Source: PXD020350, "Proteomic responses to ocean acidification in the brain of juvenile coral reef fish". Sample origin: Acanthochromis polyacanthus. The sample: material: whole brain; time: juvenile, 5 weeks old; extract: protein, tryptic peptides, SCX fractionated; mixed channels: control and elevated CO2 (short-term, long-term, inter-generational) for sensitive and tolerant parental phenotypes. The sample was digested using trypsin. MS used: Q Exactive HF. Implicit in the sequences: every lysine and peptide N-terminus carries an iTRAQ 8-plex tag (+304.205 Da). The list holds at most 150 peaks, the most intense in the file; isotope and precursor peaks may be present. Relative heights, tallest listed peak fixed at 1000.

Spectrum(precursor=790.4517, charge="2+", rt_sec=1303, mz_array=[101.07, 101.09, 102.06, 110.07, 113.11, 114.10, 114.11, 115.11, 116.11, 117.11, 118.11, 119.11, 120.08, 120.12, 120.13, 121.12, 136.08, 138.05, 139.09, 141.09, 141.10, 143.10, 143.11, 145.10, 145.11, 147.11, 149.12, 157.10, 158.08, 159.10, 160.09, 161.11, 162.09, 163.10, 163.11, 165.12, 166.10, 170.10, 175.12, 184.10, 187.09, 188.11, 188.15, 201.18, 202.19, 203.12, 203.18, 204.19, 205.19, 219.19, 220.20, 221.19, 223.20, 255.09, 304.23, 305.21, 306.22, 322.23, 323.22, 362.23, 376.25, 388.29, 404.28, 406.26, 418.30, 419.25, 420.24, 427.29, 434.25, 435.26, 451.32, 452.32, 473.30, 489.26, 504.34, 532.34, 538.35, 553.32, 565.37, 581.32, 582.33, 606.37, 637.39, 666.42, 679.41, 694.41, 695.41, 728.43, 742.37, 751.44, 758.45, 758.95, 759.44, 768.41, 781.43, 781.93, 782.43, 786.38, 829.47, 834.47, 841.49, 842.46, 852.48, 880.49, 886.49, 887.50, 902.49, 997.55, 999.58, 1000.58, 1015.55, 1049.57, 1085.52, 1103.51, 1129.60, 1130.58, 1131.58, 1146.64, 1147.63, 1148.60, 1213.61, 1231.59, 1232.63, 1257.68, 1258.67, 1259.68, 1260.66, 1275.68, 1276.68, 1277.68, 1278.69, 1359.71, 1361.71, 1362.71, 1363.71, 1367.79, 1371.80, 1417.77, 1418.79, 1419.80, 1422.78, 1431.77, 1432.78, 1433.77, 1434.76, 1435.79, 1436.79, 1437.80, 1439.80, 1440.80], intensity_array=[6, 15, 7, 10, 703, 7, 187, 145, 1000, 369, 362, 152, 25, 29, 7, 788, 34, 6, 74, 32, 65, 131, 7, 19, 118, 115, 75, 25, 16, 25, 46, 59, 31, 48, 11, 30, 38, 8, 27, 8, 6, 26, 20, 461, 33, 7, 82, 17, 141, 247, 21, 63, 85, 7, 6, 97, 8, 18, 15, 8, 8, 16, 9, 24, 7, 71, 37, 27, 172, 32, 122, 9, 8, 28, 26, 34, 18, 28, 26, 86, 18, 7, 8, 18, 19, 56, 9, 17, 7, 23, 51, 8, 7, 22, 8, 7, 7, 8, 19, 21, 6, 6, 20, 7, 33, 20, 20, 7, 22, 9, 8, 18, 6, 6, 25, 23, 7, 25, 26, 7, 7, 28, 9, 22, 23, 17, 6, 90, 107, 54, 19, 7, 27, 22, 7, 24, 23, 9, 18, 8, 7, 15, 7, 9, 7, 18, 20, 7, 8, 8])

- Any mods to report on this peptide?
  Negative.

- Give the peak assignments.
  y1 = 451.32, y2 = 565.37, y3 = 728.43, y4 = 829.47, y5 = 886.49, y6 = 999.58, y7 = 1146.64, b1 = 434.25, b2 = 581.32, b3 = 694.41, b4 = 751.44, b5 = 852.48, b6 = 1015.55, b7 = 1129.60, b5-H2O = 834.47, a1 = 406.26, a2 = 553.32, a3 = 666.42, precursor-H2O++ = 781.43, imm(E) = 102.06, imm(Y) = 136.08, reporter ion = 113.11, reporter ion = 114.10, reporter ion = 114.11, reporter ion = 115.11, reporter ion = 116.11, reporter ion = 117.11, reporter ion = 118.11, reporter ion = 119.11, reporter ion = 120.12, reporter ion = 121.12, b1 13C = 435.26, y1 13C = 452.32, b2 13C = 582.33, b3 13C = 695.41, precursor-H2O++ 13C = 781.93, precursor-H2O++ 13C2 = 782.43, y5 13C = 887.50, y6 13C = 1000.58

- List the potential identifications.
  EFLGTYNK (prob. 0.99)

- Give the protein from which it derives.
  Mitochondrial import inner membrane translocase subunit (A0A3Q1FFH8), residues 16 to 23.

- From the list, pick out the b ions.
  b1, b2, b3, b4, b5, b6 and b7.

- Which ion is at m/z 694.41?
  For m/z 694.41, the assignment is b3: the first 3 residues (EFL), charge 1+.